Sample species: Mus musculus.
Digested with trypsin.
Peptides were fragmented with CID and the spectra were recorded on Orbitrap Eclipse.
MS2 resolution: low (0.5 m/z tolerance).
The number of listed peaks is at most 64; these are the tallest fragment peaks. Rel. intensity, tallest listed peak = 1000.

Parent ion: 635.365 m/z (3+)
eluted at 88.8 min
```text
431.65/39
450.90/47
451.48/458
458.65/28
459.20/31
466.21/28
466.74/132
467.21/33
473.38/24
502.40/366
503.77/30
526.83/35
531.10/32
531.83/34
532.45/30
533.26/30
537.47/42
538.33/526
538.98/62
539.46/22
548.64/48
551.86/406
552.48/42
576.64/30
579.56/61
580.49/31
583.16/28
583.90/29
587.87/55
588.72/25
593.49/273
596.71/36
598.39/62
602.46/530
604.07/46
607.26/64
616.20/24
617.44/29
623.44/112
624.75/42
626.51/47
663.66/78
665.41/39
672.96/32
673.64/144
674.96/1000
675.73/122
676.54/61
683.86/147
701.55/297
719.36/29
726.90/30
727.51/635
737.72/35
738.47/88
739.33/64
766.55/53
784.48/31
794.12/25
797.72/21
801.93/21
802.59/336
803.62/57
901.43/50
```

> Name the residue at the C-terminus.
K = lysine.

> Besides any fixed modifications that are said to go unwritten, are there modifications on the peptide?
Yes. On the peptide: a TMTpro tag on the N-terminus and a TMTpro tag on K13.

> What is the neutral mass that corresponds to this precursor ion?
The calculation (m/z − 1.00728) × 3 returns 1903.073 Da.

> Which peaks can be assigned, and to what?
451.48 is y1 +K(tmtpro) | 538.33 is y2 +S | 701.55 is y3 +Y | 802.59 is y4 +T | 473.38 is b2 +(tmtpro)-AP | 466.74 is b7^2 | 502.40 is b8^2 +A | 551.86 is b9^2 +V | 602.46 is b10^2 +T | 683.86 is b11^2 +Y | 727.51 is b12^2 +S | 593.49 is b10-H2O^2 | 674.96 is b11-H2O^2 | 803.62 is y4 iso1

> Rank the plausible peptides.
  (tmtpro)-APSMVAAAVTYSK(tmtpro) [0.98]